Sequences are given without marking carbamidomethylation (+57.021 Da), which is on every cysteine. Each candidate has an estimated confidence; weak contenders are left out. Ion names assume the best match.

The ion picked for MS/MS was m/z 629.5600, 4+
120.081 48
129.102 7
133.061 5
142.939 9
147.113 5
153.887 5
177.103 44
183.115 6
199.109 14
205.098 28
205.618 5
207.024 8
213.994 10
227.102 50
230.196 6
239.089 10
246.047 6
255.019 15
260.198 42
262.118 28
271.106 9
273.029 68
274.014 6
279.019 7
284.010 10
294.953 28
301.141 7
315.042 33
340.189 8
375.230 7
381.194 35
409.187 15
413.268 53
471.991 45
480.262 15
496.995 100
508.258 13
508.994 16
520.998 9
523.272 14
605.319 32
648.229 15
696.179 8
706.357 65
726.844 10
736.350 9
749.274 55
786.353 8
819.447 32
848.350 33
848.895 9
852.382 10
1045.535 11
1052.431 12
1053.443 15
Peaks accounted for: y6 at 706.357 | Imm-F at 120.081 | y2 at 260.198 | y5 at 605.319 | y7 at 819.447 | y9 2+ at 523.272 | y9 at 1045.535 | b13-NH3 2+ at 726.844 | internal PEI at 340.189 | y3 at 375.230 | y1-H2O at 129.102 | y1 at 147.113
Top hit: SQDHFHVFVGDLSPEITTEDIK with an M+1 precursor [strong, 90%]
Chemical formula: C112H168N28O38 | Calculated monoisotopic mass: 2513.2074 Da | From protein: Cytotoxic granule associated RNA binding protein TIA1 (TIA1, P31483)

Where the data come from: The sample was taken from Homo sapiens. Protein digestion was performed with trypsin. Fragmentation = HCD.